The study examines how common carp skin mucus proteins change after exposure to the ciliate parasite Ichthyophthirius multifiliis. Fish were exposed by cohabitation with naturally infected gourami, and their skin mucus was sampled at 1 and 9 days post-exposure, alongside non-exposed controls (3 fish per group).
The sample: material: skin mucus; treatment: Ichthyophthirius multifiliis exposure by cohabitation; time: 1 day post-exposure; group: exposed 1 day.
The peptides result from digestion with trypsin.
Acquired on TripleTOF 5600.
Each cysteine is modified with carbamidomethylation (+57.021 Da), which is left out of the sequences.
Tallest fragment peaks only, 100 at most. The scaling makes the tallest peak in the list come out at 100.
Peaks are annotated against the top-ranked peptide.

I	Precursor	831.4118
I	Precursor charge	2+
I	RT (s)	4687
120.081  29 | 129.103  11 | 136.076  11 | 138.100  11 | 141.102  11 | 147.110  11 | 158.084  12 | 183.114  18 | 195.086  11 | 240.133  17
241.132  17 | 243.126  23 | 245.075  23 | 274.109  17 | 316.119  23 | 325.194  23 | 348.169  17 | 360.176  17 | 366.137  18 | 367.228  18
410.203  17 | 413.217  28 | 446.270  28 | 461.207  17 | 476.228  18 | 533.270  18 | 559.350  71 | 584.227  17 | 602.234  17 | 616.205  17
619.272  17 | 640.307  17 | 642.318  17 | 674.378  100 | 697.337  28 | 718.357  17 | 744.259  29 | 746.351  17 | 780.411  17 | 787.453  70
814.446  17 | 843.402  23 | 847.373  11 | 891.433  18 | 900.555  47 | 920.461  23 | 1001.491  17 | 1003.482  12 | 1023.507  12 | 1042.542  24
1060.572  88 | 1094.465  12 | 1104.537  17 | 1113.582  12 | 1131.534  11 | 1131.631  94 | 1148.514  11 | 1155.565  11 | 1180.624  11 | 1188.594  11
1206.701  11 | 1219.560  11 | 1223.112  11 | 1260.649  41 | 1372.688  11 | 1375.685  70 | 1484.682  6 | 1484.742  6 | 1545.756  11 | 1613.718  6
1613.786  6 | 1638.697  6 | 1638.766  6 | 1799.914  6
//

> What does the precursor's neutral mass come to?
Result 1660.809 Da; calc: (m/z − 1.00728) × 2.

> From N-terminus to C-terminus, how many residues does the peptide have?
A total of 16 residues.

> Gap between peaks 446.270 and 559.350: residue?
Subtraction gives 113.080, which matches the residue mass of leucine or isoleucine (L/I) (113.084).

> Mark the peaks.
446.270 = y4; 559.350 = y5; 674.378 = y6; 787.453 = y7; 900.555 = y8; 1060.572 = y9; 1131.631 = y10; 1260.649 = y11; 1375.685 = y12; 602.234 = b7; 1042.542 = y9-H2O; 1113.582 = y10-H2O; 584.227 = b7-H2O; 744.259 = b8-H2O; 245.075 = int(DE)

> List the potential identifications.
GAGTDEACLIDILASR
Reliability: 0.99

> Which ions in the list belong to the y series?
y4, y5, y6, y7, y8, y9, y10, y11 and y12.

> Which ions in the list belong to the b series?
b7.